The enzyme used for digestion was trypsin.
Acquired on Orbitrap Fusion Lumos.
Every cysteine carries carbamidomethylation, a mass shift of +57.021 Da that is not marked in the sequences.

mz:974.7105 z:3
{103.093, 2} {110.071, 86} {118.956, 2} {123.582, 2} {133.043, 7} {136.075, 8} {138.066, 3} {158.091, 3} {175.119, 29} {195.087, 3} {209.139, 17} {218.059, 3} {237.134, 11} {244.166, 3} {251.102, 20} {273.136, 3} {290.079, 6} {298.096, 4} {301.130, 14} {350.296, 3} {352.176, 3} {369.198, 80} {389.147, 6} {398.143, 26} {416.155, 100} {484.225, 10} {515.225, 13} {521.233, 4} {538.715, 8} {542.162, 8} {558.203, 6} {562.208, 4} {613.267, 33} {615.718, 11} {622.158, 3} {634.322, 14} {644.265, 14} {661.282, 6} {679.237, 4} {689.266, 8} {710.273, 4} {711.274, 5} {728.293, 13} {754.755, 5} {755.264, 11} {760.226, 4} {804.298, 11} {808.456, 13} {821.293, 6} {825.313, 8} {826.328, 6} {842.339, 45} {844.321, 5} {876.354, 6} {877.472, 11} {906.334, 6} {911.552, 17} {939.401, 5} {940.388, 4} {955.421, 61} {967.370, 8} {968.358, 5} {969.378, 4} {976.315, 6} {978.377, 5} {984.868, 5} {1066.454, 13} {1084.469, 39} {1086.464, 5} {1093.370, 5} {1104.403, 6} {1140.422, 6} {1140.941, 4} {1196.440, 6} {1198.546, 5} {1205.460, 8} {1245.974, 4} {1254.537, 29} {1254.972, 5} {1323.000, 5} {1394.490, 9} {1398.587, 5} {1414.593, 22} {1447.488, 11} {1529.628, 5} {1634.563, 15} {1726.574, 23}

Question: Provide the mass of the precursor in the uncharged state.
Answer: The calculation (m/z − 1.00728) × 3 returns 2921.110 Da.

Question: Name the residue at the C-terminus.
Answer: Arginine (R).

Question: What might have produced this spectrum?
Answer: DYHVECYHCEDCGLELNDEDGHR
Reliability: 99%
Could also be: none

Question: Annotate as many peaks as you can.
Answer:
175.119	y1
369.198	y3
484.225	y4
613.267	y5
728.293	y6
842.339	y7
955.421	y8
1084.469	y9
1414.593	y12
1529.628	y13
978.377	y16^2
416.155	b3
515.225	b4
644.265	b5
804.298	b6
967.370	b7
1104.403	b8
754.755	b11^2
158.091	y1-NH3
352.176	y3-NH3
710.273	y6-H2O
711.274	y6-NH3
825.313	y7-NH3
1066.454	y9-H2O
969.378	y16-H2O^2
398.143	b3-H2O
251.102	a2
195.087	internal-GH
209.139	internal-HV-CO
218.059	internal-CG
237.134	internal-HV
273.136	internal-YH-CO
290.079	internal-EC
298.096	internal-HC
301.130	internal-YH
389.147	internal-VEC
542.162	internal-HCED
110.071	immonium H
133.043	immonium C(cam)
136.075	immonium Y